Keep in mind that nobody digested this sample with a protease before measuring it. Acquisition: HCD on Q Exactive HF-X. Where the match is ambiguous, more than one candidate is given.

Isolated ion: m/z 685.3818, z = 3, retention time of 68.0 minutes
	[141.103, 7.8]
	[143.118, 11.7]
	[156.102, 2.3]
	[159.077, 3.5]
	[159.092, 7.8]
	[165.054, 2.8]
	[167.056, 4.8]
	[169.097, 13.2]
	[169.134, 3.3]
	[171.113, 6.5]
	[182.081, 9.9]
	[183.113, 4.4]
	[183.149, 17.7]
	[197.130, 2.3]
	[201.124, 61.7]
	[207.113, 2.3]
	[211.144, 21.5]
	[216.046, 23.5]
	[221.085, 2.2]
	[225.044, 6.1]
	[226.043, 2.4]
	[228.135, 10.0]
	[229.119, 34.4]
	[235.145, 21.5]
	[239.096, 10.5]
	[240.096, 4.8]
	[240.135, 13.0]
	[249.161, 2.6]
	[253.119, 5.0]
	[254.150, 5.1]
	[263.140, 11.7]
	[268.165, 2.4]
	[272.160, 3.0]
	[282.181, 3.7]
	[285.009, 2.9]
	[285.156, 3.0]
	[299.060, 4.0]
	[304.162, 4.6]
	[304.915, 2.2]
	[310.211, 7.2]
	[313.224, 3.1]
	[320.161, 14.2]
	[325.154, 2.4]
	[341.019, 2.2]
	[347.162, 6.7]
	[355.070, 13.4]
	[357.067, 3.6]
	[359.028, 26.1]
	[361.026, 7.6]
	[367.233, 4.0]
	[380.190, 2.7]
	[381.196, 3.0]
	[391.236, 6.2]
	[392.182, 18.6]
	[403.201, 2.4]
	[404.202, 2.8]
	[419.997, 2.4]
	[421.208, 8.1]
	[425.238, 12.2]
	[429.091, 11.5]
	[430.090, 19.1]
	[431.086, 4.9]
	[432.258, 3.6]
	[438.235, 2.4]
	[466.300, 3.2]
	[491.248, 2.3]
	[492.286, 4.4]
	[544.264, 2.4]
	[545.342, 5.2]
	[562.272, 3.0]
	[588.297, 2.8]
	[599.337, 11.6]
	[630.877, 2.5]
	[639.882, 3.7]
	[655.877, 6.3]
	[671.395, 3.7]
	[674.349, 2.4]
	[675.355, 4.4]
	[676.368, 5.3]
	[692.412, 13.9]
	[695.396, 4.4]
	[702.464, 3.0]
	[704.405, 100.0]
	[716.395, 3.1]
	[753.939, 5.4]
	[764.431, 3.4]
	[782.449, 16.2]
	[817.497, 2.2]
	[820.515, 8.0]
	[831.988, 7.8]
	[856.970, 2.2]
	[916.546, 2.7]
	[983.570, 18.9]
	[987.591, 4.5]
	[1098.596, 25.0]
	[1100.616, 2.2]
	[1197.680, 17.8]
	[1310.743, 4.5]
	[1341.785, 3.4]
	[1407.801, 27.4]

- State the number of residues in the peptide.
  Peptide length = 17 residues.

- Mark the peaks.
  304.162 y2 +RE | 432.258 y3 +K | 545.342 y4 +L | 692.412 y5 +F | 983.570 y7 +YK | 492.286 y7++ | 1098.596 y8 +D | 599.337 y9++ +V | 1310.743 y10 +L | 655.877 y10++ | 1407.801 y11 +P | 704.405 y11++ | 753.939 y12++ +V | 782.449 y13++ +G | 831.988 y14++ +V | 229.119 b2 +DL | 392.182 b3 +Y | 491.248 b4 +V | 695.396 y11-H2O++ | 201.124 a2 | 169.134 int(VP-CO) | 183.149 int(PL-CO) | 197.130 int(VP) | 211.144 int(PL) | 235.145 int(YV-CO) | 254.150 int(GVP) | 263.140 int(YV) | 310.211 int(VPL) | 320.161 int(YVG) | 367.233 int(GVPL) | 425.238 int(PLVD) | 716.395 int(PLVDYK)

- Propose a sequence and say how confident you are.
  DLYVGVPLVDYKFLKRE
Match confidence: confident, 99%

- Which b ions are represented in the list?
  b2, b3 and b4.